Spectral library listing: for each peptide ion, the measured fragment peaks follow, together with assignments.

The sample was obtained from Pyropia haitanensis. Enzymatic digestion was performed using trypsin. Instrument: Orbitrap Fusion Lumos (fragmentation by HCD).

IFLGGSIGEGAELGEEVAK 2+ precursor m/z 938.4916
175.118(11%)
178.209(36%)
178.249(25%)
186.554(9%)
201.088(17%) <internal AE>
213.092(10%)
218.152(10%) <y2>
233.166(68%) <a2>
261.161(47%) <b2>
429.200(20%) <internal ELGE>
557.306(14%) <b6-H2O>
558.292(11%)
575.307(14%) <y5>
632.326(38%) <y6>
745.413(26%) <b8>
812.373(20%)
874.445(18%) <y8>
959.426(33%)
1002.529(49%) <b11>
1003.486(19%)
1072.540(25%)
1131.568(21%) <b12>
1187.608(12%)
1188.583(100%) <y12>
1189.572(58%)
1284.585(74%)
1285.614(49%)
1301.658(29%) <b14>
1445.738(15%) <y15>
1502.725(54%) <y16>
1615.874(14%)
Reliability: 0.99